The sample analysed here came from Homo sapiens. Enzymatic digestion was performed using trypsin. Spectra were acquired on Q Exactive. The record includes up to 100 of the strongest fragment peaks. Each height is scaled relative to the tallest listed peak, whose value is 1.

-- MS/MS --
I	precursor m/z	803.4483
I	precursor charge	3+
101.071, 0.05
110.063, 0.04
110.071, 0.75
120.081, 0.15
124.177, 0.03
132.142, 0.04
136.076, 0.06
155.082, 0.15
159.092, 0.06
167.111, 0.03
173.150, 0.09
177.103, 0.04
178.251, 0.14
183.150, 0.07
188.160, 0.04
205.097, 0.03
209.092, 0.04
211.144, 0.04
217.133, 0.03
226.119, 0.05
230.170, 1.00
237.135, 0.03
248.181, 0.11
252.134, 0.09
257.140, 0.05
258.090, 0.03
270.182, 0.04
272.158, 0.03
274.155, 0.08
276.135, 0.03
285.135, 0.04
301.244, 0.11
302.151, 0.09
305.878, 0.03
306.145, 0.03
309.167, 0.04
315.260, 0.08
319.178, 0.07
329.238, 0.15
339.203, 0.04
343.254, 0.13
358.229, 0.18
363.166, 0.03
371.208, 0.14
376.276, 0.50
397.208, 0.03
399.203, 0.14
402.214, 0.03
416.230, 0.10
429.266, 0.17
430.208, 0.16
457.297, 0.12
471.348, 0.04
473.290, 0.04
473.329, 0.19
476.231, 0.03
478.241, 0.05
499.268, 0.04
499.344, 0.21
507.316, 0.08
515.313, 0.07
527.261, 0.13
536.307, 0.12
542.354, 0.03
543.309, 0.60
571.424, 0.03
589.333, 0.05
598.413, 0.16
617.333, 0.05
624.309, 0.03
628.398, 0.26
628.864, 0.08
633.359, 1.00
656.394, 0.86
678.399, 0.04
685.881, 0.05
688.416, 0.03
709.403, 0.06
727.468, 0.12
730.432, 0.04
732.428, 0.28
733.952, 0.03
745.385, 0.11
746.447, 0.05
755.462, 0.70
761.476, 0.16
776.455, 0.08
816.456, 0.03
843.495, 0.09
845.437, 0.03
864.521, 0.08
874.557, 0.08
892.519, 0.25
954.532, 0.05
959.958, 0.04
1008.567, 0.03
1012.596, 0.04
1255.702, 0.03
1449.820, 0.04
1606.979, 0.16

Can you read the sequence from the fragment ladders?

Precursor (3+) at m/z 803.4483: neutral mass 2407.323 Da.

Reading the y ions from the C-terminus, with water plus a proton (19.018) as the start:
y1 376.276: +357.258 = K(+229.16)
y2 536.307: +160.031 = C(+57.02)
y3 633.359: +97.052 = P
y4 746.447: +113.088 = L/I
y5 843.495: +97.048 = P
Delta (MH+ - last y): 1564.84 = an unassigned stretch

b ions, from the N-terminus, starting at a proton (1.007):
b1 358.229: +357.222 = Q with the terminal +229.16
b2 429.266: +71.037 = A
b3 543.309: +114.043 = N
b4 656.394: +113.085 = L/I
b5 755.462: +99.068 = V
b6 892.519: +137.057 = H

Joining the ladders at b 892.519 and y 843.495: 673.32 = an unassigned stretch

What the steps support is (tmt)-QANLVH[gap 673.32]PLPC(cam)K(tmt); they leave the rest open. Any L could be I.

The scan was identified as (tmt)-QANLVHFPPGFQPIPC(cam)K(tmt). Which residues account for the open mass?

673.32: FPPGFQ, 673.322 by calculation
The peptide's calculated mass is 2407.324 Da.

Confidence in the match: secure
Fragment ions: y1 (376.276), y2 (536.307), y3 (633.359), y4 (746.447), y5 (843.495), b1 (358.229), b2 (429.266), b3 (543.309), b4 (656.394), b5 (755.462), b6 (892.519), y6-17 (954.532), a3 (515.313), a4 (628.398), a5 (727.468), a6 (864.521), PG internal (155.082), GF-28 internal (177.103), PI-28 internal (183.150), GF internal (205.097), PI internal (211.144), QP internal (226.119), VH internal (237.135), PPG internal (252.134), HF-28 internal (257.140), PC(cam) internal (258.090), FQ internal (276.135), HF internal (285.135), PGF internal (302.151), QPI internal (339.203), FPPG internal (399.203), PGFQ internal (430.208), PPGFQ internal (527.261), imm Q (101.071), imm H (110.071), imm F (120.081), cleaved tag (230.170)